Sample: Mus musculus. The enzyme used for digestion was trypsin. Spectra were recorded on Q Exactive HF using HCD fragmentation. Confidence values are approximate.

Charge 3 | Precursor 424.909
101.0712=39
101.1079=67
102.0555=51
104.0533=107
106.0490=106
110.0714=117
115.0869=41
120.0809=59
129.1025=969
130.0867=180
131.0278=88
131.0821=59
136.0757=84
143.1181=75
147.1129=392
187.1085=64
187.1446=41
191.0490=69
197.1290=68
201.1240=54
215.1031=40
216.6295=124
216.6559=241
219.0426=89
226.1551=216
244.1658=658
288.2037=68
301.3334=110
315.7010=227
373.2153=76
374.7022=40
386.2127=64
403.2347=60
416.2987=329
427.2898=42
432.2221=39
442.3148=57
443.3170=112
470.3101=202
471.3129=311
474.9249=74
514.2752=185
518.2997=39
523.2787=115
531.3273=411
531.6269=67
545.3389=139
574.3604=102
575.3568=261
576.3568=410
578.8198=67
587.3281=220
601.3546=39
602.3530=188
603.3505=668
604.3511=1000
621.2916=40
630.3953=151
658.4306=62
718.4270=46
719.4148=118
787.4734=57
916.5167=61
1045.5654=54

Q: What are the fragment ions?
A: y1+ at 147.1129, y3+ at 416.2987, y4+ at 545.3389, y5+ at 658.4306, y6+ at 787.4734, y7+ at 916.5167, y8+ at 1045.5654, y8++ at 523.2787, y9++ at 587.3281, y1-H2O+ at 129.1025, y1-NH3+ at 130.0867, y8-H2O++ at 514.2752, y9-NH3++ at 578.8198, imm. K at 101.1079, imm. E at 102.0555

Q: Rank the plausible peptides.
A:
#1 VKEEEIERLK (99%)

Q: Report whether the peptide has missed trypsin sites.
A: 2 missed, following K2 and R8.

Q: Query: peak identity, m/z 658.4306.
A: Ion: y5+. m/z: 658.4306. Corresponds to the last 5 residues (IERLK), charge 1+.

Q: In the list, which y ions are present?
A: y1, y3, y4, y5, y6, y7, y8 and y9.